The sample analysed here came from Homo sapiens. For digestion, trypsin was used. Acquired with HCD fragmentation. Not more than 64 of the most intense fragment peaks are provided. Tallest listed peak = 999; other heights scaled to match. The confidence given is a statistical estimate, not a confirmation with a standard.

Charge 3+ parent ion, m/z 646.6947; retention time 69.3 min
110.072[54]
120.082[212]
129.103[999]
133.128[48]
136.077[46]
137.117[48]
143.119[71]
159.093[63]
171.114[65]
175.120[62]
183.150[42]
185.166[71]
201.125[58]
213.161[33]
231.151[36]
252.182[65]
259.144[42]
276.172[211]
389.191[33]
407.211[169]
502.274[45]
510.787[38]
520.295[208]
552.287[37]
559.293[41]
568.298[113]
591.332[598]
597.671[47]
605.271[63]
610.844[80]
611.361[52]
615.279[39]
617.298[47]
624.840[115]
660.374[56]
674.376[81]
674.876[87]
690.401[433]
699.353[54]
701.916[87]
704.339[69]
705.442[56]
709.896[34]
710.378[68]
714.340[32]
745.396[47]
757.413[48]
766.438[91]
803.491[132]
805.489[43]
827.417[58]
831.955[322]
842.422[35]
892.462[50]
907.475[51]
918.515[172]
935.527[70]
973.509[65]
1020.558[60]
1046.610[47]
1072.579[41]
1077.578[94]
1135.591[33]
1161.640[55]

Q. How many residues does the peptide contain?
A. 16 amino acid residues.

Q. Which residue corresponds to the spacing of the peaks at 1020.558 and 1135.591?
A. The gap comes to 115.033. The residue that fits is aspartate (D), residue mass 115.027.

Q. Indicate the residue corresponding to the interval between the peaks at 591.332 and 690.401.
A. A residue mass of 99.068, that of valine (V), matches the observed gap of 99.069.

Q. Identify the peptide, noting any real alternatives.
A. FKMEKLDKDIVALMTR
Chance of being right: 98%

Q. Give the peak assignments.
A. imm(F) (120.082); int VA-CO (143.119); int VA (171.114); y1 (175.120); int IV-CO (185.166); int IV (213.161); b2-NH3 (259.144); b2 (276.172); int KME (389.191); b3 (407.211); int MEKL (502.274); b8^2+ (510.787); y4 (520.295); b9-H2O^2+ (559.293); b9^2+ (568.298); y5 (591.332); y15^3+ (597.671); b10^2+ (624.840); b11^2+ (674.376); b11^2+ M+1 (674.876); y6 (690.401); y12^2+ (701.916); b12^2+ (709.896); b13^2+ (766.438); y7 (803.491); b14^2+ (831.955); b7 (892.462); y8 (918.515); b8 (1020.558); y9 (1046.610); b9 (1135.591); y10 (1161.640)